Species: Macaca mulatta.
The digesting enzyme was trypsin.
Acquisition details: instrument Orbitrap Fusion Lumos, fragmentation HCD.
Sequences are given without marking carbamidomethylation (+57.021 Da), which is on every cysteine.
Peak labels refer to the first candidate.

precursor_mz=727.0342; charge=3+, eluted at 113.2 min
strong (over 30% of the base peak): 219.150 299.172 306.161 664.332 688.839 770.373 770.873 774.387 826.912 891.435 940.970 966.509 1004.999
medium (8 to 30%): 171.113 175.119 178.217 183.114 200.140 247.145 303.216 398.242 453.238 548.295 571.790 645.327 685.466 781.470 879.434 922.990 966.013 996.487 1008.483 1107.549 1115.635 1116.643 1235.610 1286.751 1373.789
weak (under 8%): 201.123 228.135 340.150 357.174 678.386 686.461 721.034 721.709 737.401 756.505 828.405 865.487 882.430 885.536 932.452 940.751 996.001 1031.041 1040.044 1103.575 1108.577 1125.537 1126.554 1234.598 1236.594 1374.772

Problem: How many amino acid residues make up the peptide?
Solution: It contains 18 residues.

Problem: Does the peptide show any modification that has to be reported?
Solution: No reportable modification.

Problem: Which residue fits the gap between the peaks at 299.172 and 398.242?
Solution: A gap of 99.070 fits valine (V), residue mass 99.068.

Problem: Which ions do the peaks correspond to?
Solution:
175.119: y1 +R
306.161: y2 +M
548.295: y4 +IE
774.387: y6 +PE
571.790: y9²⁺ +PRD
645.327: y10²⁺ +F
688.839: y11²⁺ +S
770.373: y12²⁺ +Y
826.912: y13²⁺ +L
891.435: y14²⁺ +E
940.970: y15²⁺ +V
1004.999: y16²⁺ +Q
171.113: b2 +GI
299.172: b3 +Q
398.242: b4 +V
1125.537: y9-NH3
882.430: y14-H2O²⁺
932.452: y15-NH3²⁺
996.001: y16-H2O²⁺
996.487: y16-NH3²⁺
721.034: parent-H2O³⁺
200.140: QV-CO internal
228.135: QV internal
770.873: y12²⁺ 13C

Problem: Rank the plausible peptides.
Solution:
1. GIQVELYSFPRDPEIEMR (confidence 99%)